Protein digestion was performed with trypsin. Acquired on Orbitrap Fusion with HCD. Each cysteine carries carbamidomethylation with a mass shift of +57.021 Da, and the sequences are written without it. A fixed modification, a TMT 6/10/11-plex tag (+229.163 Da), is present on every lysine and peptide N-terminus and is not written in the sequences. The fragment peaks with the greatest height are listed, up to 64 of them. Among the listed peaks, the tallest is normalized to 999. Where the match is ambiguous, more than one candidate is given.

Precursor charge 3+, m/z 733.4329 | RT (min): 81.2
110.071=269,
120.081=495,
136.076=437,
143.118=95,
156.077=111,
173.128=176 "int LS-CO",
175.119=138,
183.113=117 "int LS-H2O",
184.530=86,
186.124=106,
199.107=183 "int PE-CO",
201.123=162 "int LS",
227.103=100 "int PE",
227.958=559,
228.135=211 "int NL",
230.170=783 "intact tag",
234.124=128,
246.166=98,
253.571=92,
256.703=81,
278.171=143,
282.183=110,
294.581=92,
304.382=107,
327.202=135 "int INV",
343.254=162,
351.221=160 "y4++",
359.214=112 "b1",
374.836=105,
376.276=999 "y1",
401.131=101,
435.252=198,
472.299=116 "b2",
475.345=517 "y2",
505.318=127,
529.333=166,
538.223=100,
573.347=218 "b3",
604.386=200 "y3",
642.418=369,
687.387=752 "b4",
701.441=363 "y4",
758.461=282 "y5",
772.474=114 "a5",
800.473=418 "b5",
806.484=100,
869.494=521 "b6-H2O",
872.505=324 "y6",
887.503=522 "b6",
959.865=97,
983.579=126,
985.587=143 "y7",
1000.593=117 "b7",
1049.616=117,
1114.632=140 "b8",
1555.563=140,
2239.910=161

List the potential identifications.
ELTNLSINVLNGPEVK
Confidence: very high, 99%

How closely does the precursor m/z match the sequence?
m/z calculated: 733.4314. Resulting error: +2.0 ppm.